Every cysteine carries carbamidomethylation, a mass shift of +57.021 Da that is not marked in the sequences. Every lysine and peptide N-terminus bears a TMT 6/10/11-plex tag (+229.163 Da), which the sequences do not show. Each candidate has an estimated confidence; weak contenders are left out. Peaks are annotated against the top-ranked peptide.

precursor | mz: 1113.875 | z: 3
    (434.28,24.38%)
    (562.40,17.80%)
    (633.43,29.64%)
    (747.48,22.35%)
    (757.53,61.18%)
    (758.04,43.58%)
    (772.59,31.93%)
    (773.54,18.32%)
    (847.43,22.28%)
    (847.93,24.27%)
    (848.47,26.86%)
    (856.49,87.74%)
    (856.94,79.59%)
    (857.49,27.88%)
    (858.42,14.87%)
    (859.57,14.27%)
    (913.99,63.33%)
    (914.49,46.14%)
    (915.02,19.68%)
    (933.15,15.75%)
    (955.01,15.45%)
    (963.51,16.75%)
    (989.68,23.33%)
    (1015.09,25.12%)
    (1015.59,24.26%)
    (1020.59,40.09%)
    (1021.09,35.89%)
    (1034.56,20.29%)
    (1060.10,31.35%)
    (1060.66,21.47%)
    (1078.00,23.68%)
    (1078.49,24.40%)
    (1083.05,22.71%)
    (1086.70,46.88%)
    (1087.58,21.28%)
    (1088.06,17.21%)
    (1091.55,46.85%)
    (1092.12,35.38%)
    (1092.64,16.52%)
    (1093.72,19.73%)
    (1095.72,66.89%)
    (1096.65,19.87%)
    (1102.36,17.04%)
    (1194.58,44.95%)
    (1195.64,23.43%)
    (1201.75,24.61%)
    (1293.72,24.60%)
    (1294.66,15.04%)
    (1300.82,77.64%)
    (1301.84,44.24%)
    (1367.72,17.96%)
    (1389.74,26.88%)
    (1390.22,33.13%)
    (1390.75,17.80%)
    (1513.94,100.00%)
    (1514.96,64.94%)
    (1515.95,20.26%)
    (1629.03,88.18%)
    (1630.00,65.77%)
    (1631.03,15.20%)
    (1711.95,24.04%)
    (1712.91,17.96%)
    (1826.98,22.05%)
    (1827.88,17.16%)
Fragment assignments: y4 = 434.28, y5 = 562.40, y6 = 633.43, y7 = 747.48, y8 = 848.47, y10 = 1034.56, y11 = 1194.58, y12 = 1293.72, y16 = 1711.95, y16++ = 856.49, y17 = 1826.98, y17++ = 913.99, y18++ = 963.51, y19++ = 1020.59, b5 = 772.59, b8 = 1086.70, b9 = 1201.75, b10 = 1300.82, b12 = 1513.94, b12++ = 757.53, b13 = 1629.03, b24++ = 1389.74, y16-H2O++ = 847.43, b17-H2O++ = 1015.09, b5 M+1 = 773.54, b8 M+1 = 1087.58, y11 M+1 = 1195.64, y12 M+1 = 1294.66, b10 M+1 = 1301.84, b12 M+1 = 1514.96, b13 M+1 = 1630.00, y16 M+1 = 1712.91, y17 M+1 = 1827.88
Call: SQLTISNLDVNVDPGTYVCN[+0.9840]ATNAQGTTR [95%]
Mods: deamidation on N20; Theoretical neutral mass: 3338.6252 Da; Precursor neutral mass: 3338.603 Da

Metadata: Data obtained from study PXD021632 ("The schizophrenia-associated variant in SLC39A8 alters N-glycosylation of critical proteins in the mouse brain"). Proteolysis was carried out with trypsin. These are CID spectra acquired on Orbitrap Fusion Lumos. Fragment masses are of low resolution, good to about 0.5 m/z.